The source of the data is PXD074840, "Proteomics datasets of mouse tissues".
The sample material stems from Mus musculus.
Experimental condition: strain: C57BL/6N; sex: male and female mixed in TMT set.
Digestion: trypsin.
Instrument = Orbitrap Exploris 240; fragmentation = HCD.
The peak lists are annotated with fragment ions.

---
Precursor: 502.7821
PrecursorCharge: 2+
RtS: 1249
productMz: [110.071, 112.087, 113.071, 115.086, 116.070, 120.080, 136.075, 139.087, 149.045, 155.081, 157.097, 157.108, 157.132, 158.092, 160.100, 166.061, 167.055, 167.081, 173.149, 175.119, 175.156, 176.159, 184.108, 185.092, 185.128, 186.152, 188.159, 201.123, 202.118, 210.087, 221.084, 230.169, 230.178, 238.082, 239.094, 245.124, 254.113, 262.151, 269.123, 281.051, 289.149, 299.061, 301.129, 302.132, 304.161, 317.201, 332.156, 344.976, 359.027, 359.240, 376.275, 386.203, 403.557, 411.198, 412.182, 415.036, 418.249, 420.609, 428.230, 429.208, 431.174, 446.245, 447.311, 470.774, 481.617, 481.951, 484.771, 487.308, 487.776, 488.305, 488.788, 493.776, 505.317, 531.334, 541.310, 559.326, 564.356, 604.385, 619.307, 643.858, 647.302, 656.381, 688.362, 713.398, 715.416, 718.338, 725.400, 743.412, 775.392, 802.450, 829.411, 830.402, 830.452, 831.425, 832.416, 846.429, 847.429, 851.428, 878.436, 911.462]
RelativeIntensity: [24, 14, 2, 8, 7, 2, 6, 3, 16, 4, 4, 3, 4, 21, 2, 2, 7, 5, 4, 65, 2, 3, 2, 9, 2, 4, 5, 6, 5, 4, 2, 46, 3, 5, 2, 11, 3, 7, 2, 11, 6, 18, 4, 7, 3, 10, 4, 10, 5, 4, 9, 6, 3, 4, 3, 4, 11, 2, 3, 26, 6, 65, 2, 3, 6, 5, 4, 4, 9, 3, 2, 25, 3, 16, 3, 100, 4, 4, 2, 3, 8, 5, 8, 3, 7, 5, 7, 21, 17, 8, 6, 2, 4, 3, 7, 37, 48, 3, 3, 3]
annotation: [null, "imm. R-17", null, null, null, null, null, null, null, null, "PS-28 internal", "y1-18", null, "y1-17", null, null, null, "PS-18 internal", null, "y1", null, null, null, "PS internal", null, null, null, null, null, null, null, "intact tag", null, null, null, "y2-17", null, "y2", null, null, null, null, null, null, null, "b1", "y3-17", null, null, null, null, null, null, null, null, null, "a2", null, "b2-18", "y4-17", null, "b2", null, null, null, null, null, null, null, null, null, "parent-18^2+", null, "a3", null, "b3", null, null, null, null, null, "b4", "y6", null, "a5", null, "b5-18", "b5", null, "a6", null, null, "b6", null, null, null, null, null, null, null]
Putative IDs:
* (tmt)-SELPSSR	98%
PTMs: a TMT 6/10/11-plex tag on the N-terminus
Calculated monoisotopic mass: 1003.5501 Da
Share of listed intensity explained: 53%
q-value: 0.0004
Species: Mus musculus
Measured neutral mass: 1003.550 Da
Residues whose order the peaks leave open: none